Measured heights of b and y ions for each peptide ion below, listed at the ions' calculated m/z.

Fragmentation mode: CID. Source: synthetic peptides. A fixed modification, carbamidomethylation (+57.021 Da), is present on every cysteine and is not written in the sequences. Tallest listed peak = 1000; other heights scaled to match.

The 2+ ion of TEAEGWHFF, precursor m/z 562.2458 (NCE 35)
166.086 [20] = y1, 231.098 [440] = b2, 302.135 [140] = b3, 313.155 [80] = y2, 431.177 [220] = b4, 447.201 [50] = y7^2, 450.214 [220] = y3, 479.706 [140] = b8^2, 488.199 [60] = b5, 511.722 [20] = y8^2
636.293 [80] = y4, 674.278 [80] = b6, 693.314 [410] = y5, 811.337 [60] = b7, 822.357 [220] = y6, 893.394 [1000] = y7, 958.405 [50] = b8

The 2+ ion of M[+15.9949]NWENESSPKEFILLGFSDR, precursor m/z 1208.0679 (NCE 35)
524.246 [42] = y4, 577.208 [83] = b4, 581.268 [583] = y5, 598.819 [42] = y10^2, 694.352 [292] = y6, 711.393 [42] = y12^2, 807.436 [542] = y7, 820.293 [167] = b6, 862.946 [83] = y15^2, 907.325 [42] = b7
919.968 [167] = y16^2, 920.520 [333] = y8, 946.448 [83] = b16^2, 984.489 [83] = y17^2, 994.357 [83] = b8, 1019.983 [208] = b17^2, 1063.499 [833] = b18^2, 1067.588 [250] = y9, 1077.529 [417] = y18^2, 1091.410 [208] = b9
1121.012 [125] = b19^2, 1134.550 [292] = y19^2, 1196.631 [208] = y10, 1219.505 [42] = b10, 1324.726 [125] = y11, 1348.547 [83] = b11, 1421.779 [1000] = y12, 1495.616 [208] = b12, 1508.811 [250] = y13, 1595.843 [208] = y14
1608.700 [167] = b13, 1721.784 [125] = b14, 1724.885 [83] = y15, 1834.868 [167] = b15, 1838.928 [167] = y16, 1967.971 [83] = y17

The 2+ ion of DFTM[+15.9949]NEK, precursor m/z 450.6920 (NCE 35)
147.113 [20] = y1, 263.103 [280] = b2, 276.155 [30] = y2, 319.644 [30] = y5^2, 364.150 [60] = b3, 390.198 [60] = y3, 393.179 [70] = y6^2, 511.186 [20] = b4, 537.234 [120] = y4, 638.281 [1000] = y5
754.271 [30] = b6